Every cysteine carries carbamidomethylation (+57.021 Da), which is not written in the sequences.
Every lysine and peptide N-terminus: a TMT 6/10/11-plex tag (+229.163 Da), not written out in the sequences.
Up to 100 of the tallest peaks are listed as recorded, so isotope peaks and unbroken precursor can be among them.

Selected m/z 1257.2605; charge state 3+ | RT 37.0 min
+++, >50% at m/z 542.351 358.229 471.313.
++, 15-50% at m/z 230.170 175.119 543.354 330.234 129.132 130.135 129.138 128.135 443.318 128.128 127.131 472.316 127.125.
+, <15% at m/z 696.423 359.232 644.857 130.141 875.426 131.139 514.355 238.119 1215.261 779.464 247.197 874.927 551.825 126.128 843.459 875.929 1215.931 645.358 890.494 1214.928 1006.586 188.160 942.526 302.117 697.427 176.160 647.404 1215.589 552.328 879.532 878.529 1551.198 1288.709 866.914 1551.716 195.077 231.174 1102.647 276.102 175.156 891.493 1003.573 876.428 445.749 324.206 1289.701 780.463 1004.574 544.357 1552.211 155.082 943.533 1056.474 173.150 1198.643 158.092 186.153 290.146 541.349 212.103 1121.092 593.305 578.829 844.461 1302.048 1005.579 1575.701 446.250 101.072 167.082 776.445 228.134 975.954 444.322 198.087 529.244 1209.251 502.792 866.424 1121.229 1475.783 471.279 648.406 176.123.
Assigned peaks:
* 175.119 = y1 +R
* 290.146 = y2 +D
* 647.404 = y3 +K
* 324.206 = y3++
* 776.445 = y4 +E
* 890.494 = y5 +N
* 445.749 = y5++
* 1003.573 = y6 +I
* 1102.647 = y7 +V
* 551.825 = y7++
* 1288.709 = y9 +GE
* 644.857 = y9++
* 874.927 = y13++
* 975.954 = y15++ +SD
* 358.229 = b1 +Q
* 471.313 = b2 +L
* 542.351 = b3 +A
* 696.423 = b5 +PG
* 843.459 = b6 +M[Oxidation]
* 942.526 = b7 +V
* 1198.643 = b9 +QQ
* 158.092 = y1-NH3
* 779.464 = b6-CH4SO
* 878.529 = b7-CH4SO
* 1006.586 = b8-CH4SO
* 330.234 = a1
* 443.318 = a2
* 514.355 = a3
* 155.082 = internal PG
* 228.134 = internal VQ
* 276.102 = internal QM[Oxidation]
* 302.117 = internal PGM[Oxidation]
* 529.244 = internal PGM[Oxidation]VQ
* 101.072 = imm(Q)
* 230.170 = cleaved tag
* 126.128 = reporter
* 127.125 = reporter
* 127.131 = reporter
* 128.128 = reporter
* 128.135 = reporter
* 129.132 = reporter
* 129.138 = reporter
* 130.135 = reporter
* 130.141 = reporter
* 131.139 = reporter
* 176.123 = y1 isotope
* 231.174 = cleaved tag isotope
* 359.232 = b1 isotope
* 444.322 = a2 isotope
* 446.250 = y5++ isotope
* 472.316 = b2 isotope
* 543.354 = b3 isotope
* 544.357 = b3 2nd isotope
* 552.328 = y7++ isotope
* 645.358 = y9++ isotope
* 648.406 = y3 isotope
* 697.427 = b5 isotope
* 780.463 = b6-CH4SO isotope
* 844.461 = b6 isotope
* 875.426 = y13++ isotope
* 875.929 = y13++ 2nd isotope
* 876.428 = y13++ 3rd isotope
* 879.532 = b7-CH4SO isotope
* 891.493 = y5 isotope
* 943.533 = b7 isotope
* 1004.574 = y6 isotope
* 1005.579 = y6 2nd isotope
Matches:
#1 QLAPGM[Oxidation]VQQM[Oxidation]QSVCSDCNGEGEVINEKDR, 99%
Modified residues: oxidation on M6 and oxidation on M10 | Calculated monoisotopic mass: 3768.7581 Da | Backbone bonds with an ion: 17 of 28

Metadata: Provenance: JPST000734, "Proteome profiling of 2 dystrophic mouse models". The sample was sourced from Mus musculus. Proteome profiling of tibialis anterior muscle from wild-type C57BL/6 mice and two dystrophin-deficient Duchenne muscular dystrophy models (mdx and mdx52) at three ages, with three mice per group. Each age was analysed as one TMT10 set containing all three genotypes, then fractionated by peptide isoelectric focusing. The digestion used trypsin. Which instrument and fragmentation? Q Exactive and HCD.